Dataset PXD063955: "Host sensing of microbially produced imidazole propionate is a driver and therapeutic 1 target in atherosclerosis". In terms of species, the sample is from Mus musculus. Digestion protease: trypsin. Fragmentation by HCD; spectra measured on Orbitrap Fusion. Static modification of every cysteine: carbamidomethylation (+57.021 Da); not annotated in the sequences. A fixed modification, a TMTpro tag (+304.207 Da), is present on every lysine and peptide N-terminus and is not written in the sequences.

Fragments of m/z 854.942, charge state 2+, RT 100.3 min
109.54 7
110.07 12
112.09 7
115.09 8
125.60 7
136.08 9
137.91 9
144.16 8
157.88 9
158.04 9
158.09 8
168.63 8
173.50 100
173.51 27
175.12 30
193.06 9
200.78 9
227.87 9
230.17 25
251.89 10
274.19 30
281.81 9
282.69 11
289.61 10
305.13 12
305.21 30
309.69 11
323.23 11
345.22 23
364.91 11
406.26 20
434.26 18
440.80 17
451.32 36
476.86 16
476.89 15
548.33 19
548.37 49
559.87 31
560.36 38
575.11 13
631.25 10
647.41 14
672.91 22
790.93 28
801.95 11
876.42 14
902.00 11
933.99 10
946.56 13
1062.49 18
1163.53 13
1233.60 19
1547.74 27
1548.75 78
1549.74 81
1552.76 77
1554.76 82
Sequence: TAAVGEICEEGLR
Estimated probability: 0.90
Modified residues: only the fixed ones; Elemental formula: C65[13C]7H122N18[15N]2O25S; Intensity explained: 15%; Bonds covered: 7 of 12; Species: Mus musculus; Observed mass: 1707.869 Da
Explained peaks: 112.09 [immonium R-NH3] | 158.09 [y1-NH3] | 175.12 [y1] | 305.21 [whole tag] | 345.22 [y3] | 406.26 [b1] | 548.33 [b3] | 647.41 [b4] | 876.42 [y7] | 946.56 [b7] | 1062.49 [y9]